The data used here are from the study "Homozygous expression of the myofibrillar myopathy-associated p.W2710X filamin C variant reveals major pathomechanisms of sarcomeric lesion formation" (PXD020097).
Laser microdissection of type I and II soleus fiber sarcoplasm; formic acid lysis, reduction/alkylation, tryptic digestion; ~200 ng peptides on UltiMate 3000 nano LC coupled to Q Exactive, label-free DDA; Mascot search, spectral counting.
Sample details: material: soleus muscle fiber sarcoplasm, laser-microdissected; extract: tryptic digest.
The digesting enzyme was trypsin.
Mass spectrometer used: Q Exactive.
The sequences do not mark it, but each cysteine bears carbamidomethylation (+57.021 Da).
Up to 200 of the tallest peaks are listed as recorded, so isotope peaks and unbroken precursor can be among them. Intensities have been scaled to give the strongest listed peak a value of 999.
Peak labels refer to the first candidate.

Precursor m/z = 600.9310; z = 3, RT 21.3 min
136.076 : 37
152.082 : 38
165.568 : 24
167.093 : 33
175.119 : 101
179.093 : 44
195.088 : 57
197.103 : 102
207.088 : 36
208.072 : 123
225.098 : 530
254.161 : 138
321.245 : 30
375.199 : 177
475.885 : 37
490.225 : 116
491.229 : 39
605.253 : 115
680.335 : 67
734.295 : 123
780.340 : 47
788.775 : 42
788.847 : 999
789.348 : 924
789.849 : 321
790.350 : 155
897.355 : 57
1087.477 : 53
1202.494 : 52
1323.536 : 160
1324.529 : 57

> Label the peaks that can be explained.
175.119  y1 +R
375.199  y3 +AE
490.225  y4 +D
605.253  y5 +D
734.295  y6 +E
897.355  y7 +Y
1323.536  y11
788.847  y13^2 +PR
225.098  b2 +SH
780.340  y13-NH3^2
207.088  b2-H2O
197.103  a2
254.161  internal-PR
680.335  internal-PRPAEE
136.076  immonium Y
491.229  y4 isotope
789.348  y13^2 isotope
789.849  y13^2 2nd isotope
790.350  y13^2 3rd isotope
1324.529  y11 isotope

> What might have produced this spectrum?
1. SHPRPAEEYEDDAER | secure, 99%

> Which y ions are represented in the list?
y1, y3, y4, y5, y6, y7, y11 and y13.

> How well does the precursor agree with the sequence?
Since the calculated m/z is 600.9310, the error works out to +0.1 ppm.

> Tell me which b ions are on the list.
b2.

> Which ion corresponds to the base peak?
The annotation at m/z 788.847 is y13^2, which stands for the last 13 residues (PRPAEEYEDDAER), charge 2+.